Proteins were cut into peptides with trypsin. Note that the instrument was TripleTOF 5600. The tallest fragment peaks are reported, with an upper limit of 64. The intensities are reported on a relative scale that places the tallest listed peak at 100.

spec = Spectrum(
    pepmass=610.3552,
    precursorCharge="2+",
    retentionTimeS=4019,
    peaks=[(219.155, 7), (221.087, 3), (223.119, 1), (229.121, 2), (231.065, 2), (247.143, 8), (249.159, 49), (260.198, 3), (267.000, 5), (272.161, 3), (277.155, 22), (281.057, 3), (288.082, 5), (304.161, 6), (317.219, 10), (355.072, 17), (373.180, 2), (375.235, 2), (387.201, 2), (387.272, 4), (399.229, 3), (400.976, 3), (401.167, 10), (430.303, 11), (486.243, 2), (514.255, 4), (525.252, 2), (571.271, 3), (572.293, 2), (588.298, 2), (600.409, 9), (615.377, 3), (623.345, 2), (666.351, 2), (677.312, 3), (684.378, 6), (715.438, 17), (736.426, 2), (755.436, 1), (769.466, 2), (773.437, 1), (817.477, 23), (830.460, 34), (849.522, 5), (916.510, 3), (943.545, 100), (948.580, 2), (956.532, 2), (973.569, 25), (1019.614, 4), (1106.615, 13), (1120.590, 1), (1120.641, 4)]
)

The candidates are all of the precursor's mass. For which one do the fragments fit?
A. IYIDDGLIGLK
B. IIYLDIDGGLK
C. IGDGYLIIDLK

A; IYIDDGLIGLK. The counts of b and y ions that match are 10 for A, 4 for B and 2 for C.

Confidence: 90%
Peak labels:
  249.159 a2+
  260.198 y2+
  277.155 b2+
  288.082 internal-DDG
  317.219 y3+
  401.167 internal-IDDG
  430.303 y4+
  600.409 y6+
  677.312 b6+
  715.438 y7+
  830.460 y8+
  943.545 y9+
  1106.615 y10+